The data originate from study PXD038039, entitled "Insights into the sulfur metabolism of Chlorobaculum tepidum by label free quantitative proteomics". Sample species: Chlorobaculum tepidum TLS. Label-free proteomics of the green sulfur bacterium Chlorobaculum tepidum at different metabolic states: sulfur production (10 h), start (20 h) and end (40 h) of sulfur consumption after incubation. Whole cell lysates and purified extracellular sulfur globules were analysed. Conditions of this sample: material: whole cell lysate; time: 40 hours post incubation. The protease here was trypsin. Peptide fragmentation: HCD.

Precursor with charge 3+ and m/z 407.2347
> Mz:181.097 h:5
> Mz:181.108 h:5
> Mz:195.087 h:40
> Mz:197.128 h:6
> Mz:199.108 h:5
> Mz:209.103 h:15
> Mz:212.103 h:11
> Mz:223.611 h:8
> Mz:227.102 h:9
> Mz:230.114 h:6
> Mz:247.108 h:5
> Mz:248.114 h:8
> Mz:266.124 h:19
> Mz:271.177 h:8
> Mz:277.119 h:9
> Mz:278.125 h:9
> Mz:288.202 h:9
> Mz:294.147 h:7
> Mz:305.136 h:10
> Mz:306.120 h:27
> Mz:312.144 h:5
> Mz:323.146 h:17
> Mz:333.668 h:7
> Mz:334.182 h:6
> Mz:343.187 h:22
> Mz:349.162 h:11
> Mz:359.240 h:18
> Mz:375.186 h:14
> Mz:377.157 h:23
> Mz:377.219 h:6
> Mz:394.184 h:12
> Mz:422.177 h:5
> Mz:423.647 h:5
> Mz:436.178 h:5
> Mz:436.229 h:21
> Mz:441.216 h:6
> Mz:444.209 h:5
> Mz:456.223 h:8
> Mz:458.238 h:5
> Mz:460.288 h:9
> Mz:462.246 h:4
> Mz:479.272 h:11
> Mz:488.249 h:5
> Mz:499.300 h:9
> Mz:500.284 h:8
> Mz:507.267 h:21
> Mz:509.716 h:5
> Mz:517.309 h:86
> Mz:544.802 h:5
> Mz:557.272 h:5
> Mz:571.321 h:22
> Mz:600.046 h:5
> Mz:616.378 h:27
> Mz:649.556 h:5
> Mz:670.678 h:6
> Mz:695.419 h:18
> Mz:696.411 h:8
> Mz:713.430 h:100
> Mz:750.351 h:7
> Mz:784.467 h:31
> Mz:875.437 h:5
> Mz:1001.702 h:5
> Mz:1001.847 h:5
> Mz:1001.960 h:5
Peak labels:
y2	288.202
y3	359.240
y4	460.288
y5	517.309
y6	616.378
y7	713.430
y8	784.467
b4	436.229
b5	507.267
y5-18	499.300
y5-17	500.284
y7-18	695.419
y11-18(2+)	544.802
b6-17(2+)	294.147
b10-17(2+)	458.238
a3	271.177
a5	479.272
int. HA-28	181.108
int. GH	195.087
int. PV	197.128
int. HA	209.103
int. GTA-18	212.103
int. GTA	230.114
int. GHA	266.124
int. QGH	323.146
int. QGHA	394.184
Peptide: LQGHAPVGTAIR (prob. 0.99)
Mods: none | Chemical formula: C53H90N18O15 | Error: -0.8 ppm | Bond coverage: 7 of 11 | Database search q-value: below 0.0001 | Protein match: ABC transporter, ATP-binding protein (CT0668, Q8KEM0) | Organism: Chlorobaculum tepidum | Order not fixed by the main ion series: L1-H4, I11-R12